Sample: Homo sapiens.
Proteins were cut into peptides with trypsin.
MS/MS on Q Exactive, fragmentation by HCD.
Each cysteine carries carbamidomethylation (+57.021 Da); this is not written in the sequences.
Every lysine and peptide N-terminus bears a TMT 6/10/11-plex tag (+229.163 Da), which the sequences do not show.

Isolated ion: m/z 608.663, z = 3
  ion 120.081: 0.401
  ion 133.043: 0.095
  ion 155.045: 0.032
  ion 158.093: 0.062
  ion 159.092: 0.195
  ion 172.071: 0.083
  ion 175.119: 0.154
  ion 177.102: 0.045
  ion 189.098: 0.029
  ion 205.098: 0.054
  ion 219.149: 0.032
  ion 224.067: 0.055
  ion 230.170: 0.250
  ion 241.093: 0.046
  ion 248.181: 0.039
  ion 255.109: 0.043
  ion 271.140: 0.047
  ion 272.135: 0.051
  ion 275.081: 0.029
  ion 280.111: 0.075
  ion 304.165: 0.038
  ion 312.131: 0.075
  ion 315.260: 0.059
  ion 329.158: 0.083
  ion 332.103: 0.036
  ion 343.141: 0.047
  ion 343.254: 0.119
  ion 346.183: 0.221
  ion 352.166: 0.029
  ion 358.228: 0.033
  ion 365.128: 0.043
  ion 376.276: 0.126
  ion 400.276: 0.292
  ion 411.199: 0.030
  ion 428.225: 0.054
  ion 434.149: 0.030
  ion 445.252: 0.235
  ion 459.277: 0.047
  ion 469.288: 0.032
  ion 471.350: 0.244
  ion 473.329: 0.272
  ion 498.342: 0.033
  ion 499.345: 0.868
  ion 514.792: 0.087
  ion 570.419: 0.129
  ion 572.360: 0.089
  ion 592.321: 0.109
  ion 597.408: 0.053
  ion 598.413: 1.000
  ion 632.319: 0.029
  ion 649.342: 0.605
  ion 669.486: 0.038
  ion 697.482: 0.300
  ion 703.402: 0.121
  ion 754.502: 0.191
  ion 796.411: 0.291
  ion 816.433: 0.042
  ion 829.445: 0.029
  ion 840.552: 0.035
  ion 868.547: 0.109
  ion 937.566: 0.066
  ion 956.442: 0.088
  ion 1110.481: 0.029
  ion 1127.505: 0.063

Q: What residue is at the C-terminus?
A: Residue: arginine (R).

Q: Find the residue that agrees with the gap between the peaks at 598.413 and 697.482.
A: Measured gap 99.069 versus residue mass 99.068: a match to valine (V).

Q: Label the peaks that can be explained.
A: {"175.119": "y1", "346.183": "y3", "445.252": "y4", "592.321": "y5", "649.342": "y6", "796.411": "y7", "956.442": "y8", "1127.505": "y10", "343.254": "b1", "400.276": "b2", "499.345": "b3", "598.413": "b4", "697.482": "b5", "754.502": "b6", "868.547": "b7", "158.093": "y1-NH3", "272.135": "y2-NH3", "329.158": "y3-NH3", "428.225": "y4-NH3", "632.319": "y6-NH3", "1110.481": "y10-NH3", "315.260": "a1", "471.350": "a3", "570.419": "a4", "669.486": "a5", "840.552": "a7", "172.071": "internal GN", "177.102": "internal FG-CO", "205.098": "internal FG", "271.140": "internal VGN", "275.081": "internal NC", "304.165": "internal GFV", "332.103": "internal GNC", "352.166": "internal FGF", "365.128": "internal CFG", "120.081": "imm(F)", "133.043": "imm(C(cam))", "230.170": "cleaved tag"}

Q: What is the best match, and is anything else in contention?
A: IGVVVGNCFGFVGNR
Certainty: 0.99